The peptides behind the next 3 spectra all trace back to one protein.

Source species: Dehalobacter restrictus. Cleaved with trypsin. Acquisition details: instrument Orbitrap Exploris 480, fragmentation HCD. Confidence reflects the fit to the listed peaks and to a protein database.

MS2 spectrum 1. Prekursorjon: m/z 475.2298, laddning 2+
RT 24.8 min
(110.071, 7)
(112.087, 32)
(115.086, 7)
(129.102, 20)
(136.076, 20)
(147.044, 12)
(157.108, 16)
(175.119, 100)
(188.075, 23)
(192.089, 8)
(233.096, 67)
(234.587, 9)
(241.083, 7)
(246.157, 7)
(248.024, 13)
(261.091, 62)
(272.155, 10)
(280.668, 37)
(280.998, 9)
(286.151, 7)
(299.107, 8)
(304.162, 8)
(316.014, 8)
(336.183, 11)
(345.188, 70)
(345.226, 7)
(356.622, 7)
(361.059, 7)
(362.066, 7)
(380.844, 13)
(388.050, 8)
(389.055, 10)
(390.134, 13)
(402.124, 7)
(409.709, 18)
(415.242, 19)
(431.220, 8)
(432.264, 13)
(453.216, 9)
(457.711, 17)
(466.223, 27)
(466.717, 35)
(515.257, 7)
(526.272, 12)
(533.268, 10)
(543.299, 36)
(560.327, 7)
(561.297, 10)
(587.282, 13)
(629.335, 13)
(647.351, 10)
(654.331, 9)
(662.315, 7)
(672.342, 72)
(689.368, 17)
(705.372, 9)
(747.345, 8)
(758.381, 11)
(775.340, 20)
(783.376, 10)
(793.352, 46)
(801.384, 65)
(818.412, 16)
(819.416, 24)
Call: MEEQTRR (confidence 95%)
Peak annotations:
m/z 112.09: imm. R-NH3
m/z 157.11: y1-H2O
m/z 175.12: y1
m/z 233.10: a2
m/z 261.09: b2
m/z 272.16: y4-NH3²⁺
m/z 280.67: y4²⁺
m/z 336.18: y5-H2O²⁺
m/z 345.19: y5²⁺
m/z 390.13: b3
m/z 409.71: y6²⁺
m/z 415.24: y3-NH3
m/z 432.26: y3
m/z 466.22: prec-H2O²⁺
m/z 466.72: prec-NH3²⁺
m/z 515.26: internal-EQTR
m/z 543.30: y4-NH3
m/z 560.33: y4
m/z 672.34: y5-NH3
m/z 689.37: y5
m/z 747.35: a6
m/z 775.34: b6
m/z 801.38: y6-NH3
m/z 818.41: y6

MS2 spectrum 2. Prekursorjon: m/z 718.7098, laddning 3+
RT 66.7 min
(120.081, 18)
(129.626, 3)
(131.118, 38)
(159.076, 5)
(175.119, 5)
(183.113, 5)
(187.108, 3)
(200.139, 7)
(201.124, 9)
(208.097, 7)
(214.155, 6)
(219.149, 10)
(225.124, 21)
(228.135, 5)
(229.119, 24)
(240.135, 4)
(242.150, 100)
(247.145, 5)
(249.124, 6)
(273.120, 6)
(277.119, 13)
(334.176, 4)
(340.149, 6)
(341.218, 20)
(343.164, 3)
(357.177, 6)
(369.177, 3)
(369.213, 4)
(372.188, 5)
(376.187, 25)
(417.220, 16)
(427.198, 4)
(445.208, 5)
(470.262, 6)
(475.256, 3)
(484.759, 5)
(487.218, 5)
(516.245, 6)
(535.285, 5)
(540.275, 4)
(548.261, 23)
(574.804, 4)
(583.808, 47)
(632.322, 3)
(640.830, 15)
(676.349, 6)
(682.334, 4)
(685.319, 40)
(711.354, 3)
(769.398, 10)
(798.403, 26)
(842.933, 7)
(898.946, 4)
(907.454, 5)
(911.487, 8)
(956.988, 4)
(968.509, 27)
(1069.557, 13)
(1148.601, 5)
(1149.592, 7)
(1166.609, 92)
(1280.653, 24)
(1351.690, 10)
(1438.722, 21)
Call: IQVEFVSANPTGLLHMGNAR (confidence 99%)
Peak annotations:
m/z 120.08: imm. F
m/z 159.08: internal-SA
m/z 175.12: y1
m/z 187.11: internal-VS
m/z 200.14: internal-QV-CO
m/z 201.12: internal-VE-CO
m/z 214.16: a2
m/z 219.15: internal-FV-CO
m/z 225.12: b2-NH3
m/z 228.14: internal-QV
m/z 229.12: internal-VE
m/z 242.15: b2
m/z 247.15: internal-FV
m/z 249.12: internal-EF-CO
m/z 273.12: internal-SAN
m/z 277.12: internal-EF
m/z 334.18: internal-FVS
m/z 341.22: b3
m/z 343.16: y6²⁺
m/z 357.18: internal-QVE
m/z 369.21: internal-PTGL
m/z 372.19: internal-VSAN
m/z 376.19: internal-VEF
m/z 417.22: y4
m/z 470.26: b4
m/z 475.26: internal-VEFV
m/z 484.76: y9²⁺
m/z 535.29: y10²⁺
m/z 548.26: y5
m/z 574.80: y11-H2O²⁺
m/z 583.81: y11²⁺
m/z 632.32: y12-NH3²⁺
m/z 640.83: y12²⁺
m/z 676.35: y13²⁺
m/z 685.32: y6
m/z 711.35: y14-NH3²⁺
m/z 769.40: y15²⁺
m/z 798.40: y7
m/z 842.93: y16²⁺
m/z 898.95: y17-NH3²⁺
m/z 907.45: y17²⁺
m/z 911.49: y8
m/z 956.99: y18²⁺
m/z 968.51: y9
m/z 1069.56: y10
m/z 1148.60: y11-H2O
m/z 1149.59: y11-NH3
m/z 1166.61: y11
m/z 1280.65: y12
m/z 1351.69: y13
m/z 1438.72: y14

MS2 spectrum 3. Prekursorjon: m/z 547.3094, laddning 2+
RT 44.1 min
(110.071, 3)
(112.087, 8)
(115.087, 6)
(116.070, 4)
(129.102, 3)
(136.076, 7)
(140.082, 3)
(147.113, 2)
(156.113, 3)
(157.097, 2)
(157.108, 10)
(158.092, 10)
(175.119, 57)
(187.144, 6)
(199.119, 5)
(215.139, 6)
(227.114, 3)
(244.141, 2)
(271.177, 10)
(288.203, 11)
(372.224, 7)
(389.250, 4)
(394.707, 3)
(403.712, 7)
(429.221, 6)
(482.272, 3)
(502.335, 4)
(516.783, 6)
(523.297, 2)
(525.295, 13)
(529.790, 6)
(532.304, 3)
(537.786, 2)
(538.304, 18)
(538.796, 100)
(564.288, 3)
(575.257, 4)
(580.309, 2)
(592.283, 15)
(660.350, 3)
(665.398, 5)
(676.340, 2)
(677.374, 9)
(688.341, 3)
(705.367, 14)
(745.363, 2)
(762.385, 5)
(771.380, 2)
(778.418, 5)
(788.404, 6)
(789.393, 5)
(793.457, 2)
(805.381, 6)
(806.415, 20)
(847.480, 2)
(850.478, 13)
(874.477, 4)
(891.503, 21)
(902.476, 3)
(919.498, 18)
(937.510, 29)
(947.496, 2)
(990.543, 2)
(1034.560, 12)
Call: RSGQYITLR (confidence 99%)
Peak annotations:
m/z 112.09: imm. R-NH3
m/z 136.08: imm. Y
m/z 157.11: y1-H2O
m/z 158.09: y1-NH3
m/z 175.12: y1
m/z 187.14: internal-IT-CO
m/z 215.14: internal-IT
m/z 227.11: b2-NH3
m/z 244.14: b2
m/z 271.18: y2-NH3
m/z 288.20: y2
m/z 372.22: y3-NH3
m/z 389.25: y3
m/z 394.71: b7-H2O²⁺
m/z 403.71: b7²⁺
m/z 429.22: b4
m/z 502.34: y4
m/z 538.30: prec-H2O²⁺
m/z 538.80: prec-NH3²⁺
m/z 564.29: a5
m/z 575.26: b5-NH3
m/z 592.28: b5
m/z 665.40: y5
m/z 677.37: a6
m/z 688.34: b6-NH3
m/z 705.37: b6
m/z 778.42: a7
m/z 788.40: b7-H2O
m/z 789.39: b7-NH3
m/z 793.46: y6
m/z 806.42: b7
m/z 850.48: y7
m/z 891.50: a8
m/z 902.48: b8-NH3
m/z 919.50: b8
m/z 937.51: y8

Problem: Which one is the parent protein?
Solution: Arginine--tRNA ligase (argS, A0A857DLB7).

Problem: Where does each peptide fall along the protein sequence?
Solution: IQVEFVSANPTGLLHMGNAR (128-147), MEEQTRR (228-234), RSGQYITLR (389-397).

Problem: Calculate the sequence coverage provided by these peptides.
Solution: 6% of the protein: 36 of 561 residues.